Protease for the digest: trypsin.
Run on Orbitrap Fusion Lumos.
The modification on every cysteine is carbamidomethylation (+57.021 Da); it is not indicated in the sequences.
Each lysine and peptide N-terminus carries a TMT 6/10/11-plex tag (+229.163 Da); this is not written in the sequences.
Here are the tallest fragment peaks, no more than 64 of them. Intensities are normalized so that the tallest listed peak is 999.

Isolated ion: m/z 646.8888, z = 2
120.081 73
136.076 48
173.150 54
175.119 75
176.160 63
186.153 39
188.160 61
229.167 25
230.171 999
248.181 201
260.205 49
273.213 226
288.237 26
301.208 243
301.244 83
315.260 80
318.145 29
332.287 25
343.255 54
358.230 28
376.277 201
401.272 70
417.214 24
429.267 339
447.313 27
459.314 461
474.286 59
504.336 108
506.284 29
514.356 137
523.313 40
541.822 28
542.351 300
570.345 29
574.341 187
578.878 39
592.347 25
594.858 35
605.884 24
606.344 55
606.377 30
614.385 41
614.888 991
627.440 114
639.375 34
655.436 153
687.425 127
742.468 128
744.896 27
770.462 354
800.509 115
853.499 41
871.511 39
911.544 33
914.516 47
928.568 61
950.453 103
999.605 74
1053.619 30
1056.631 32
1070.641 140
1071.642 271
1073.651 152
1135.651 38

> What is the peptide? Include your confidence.
AQLIDM[+15.9949]K
Confidence in the match: almost certain, 99%

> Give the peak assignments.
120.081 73 ?
136.076 48 ?
173.150 54 ?
175.119 75 ?
176.160 63 ?
186.153 39 ?
188.160 61 ?
229.167 25 ?
230.171 999 whole tag
248.181 201 ?
260.205 49 ?
273.213 226 a_1
288.237 26 ?
301.208 243 b_1
301.244 83 ?
315.260 80 ?
318.145 29 ?
332.287 25 ?
343.255 54 ?
358.230 28 ?
376.277 201 y_1
401.272 70 a_2
417.214 24 ?
429.267 339 b_2
447.313 27 ?
459.314 461 y_2-CH4SO
474.286 59 ?
504.336 108 ?
506.284 29 y_2-NH3
514.356 137 a_3
523.313 40 y_2
541.822 28 ?
542.351 300 b_3
570.345 29 ?
574.341 187 y_3-CH4SO
578.878 39 ?
592.347 25 ?
594.858 35 ?
605.884 24 ?
606.344 55 ?
606.377 30 ?
614.385 41 ?
614.888 991 parent-CH4SO²⁺
627.440 114 a_4
639.375 34 ?
655.436 153 b_4
687.425 127 y_4-CH4SO
742.468 128 a_5
744.896 27 ?
770.462 354 b_5
800.509 115 y_5-CH4SO
853.499 41 b_6-CH4SO
871.511 39 ?
911.544 33 ?
914.516 47 ?
928.568 61 y_6-CH4SO
950.453 103 ?
999.605 74 ?
1053.619 30 ?
1056.631 32 ?
1070.641 140 ?
1071.642 271 ?
1073.651 152 ?
1135.651 38 ?

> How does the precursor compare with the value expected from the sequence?
Theoretical m/z = 646.8861, thus error = +4.2 ppm.

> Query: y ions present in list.
y1 and y2.